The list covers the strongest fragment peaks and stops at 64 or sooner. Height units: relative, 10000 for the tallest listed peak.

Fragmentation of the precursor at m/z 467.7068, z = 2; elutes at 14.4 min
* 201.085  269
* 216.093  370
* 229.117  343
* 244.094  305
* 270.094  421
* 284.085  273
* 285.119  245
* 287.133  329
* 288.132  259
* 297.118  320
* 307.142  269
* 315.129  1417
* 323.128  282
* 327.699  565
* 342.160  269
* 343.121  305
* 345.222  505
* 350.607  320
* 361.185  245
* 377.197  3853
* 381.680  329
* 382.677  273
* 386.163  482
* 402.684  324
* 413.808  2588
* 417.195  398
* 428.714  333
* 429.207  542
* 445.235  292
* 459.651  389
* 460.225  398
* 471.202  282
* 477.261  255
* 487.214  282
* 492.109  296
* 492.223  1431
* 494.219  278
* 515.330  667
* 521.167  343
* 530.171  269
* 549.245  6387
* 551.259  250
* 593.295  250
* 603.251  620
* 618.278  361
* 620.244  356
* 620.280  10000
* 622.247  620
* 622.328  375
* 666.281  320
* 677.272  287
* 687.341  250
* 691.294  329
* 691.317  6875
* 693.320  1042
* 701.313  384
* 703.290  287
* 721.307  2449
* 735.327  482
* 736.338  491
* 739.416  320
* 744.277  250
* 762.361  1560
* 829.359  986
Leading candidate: DGAAAGDAMR - very strong
Modified residues: none
Monoisotopic mass: 933.3974 Da
Error: +1.7 ppm
From protein: RNA polymerase EcfG family sigma factor sigT (sigT, A0A0H3CDS0)
Residues: 179-188
Protein's organism: Caulobacter vibrioides
Measured neutral mass: 933.399 Da
Stretches of unproven order: D1-G2, A8-R10
Assignments: 620.28 y6 | 691.32 y7 | 549.25 y5 | 377.20 y3 | 762.36 y8 | 492.22 y4 | 315.13 b4 | 603.25 y6-NH3 | 386.16 b5 | 287.13 a4 | 381.68 y8²⁺ | 297.12 b4-H2O | 244.09 b3

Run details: Organism(s): Caulobacter vibrioides NA1000. Conditions of this sample: strain: NA1000; material: whole cells. Digestion was done with trypsin. The measurements were made on timsTOF Pro.